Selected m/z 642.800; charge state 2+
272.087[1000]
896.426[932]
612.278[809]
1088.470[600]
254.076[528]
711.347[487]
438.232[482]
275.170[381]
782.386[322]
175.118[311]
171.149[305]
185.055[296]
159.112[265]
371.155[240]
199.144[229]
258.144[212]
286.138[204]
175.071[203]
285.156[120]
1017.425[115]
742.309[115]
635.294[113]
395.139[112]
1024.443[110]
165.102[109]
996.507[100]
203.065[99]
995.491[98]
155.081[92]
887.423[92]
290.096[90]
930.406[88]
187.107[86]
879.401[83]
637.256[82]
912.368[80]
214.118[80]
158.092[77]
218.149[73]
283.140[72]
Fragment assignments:
- y2 +AK, 218.149
- y3 +G, 275.170
- y4 +Y, 438.232
- y5 +C[+71.0371], 612.278
- y6 +V, 711.347
- y7 +A, 782.386
- y8 +N, 896.426
- y9 +V, 995.491
- b2 +DS, 203.065
- b3 +S, 290.096
- y3-NH3, 258.144
- y8-NH3, 879.401
- b2-H2O, 185.055
- b3-H2O, 272.087
- b4-H2O, 371.155
- a2, 175.071
- internal SV-CO, 159.112
- internal SV, 187.107
- internal VN, 214.118
- internal VNA, 285.156
- internal C[+71.0371]YG, 395.139
Top hit: DSSVNAVC[+71.0371]YGAK
Assignment confidence: good
Mods: propionamide on C8
Formula: C53H85N15O20S
Theoretical neutral mass: 1283.5816 Da
Matched intensity: 65%
Cleavages seen: 9 of 11
Stretches of unproven order: D1-S2, A11-K12

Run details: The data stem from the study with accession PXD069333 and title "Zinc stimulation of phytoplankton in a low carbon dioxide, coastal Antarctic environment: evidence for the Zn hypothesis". Recorded for this sample: organism: marine phytoplankton community (marine metagenome); material: seawater particulate biomass on GFF filter; setting: coastal Antarctic surface ocean, shipboard incubation. The digestion used trypsin. What were the spectra measured on? Orbitrap Fusion.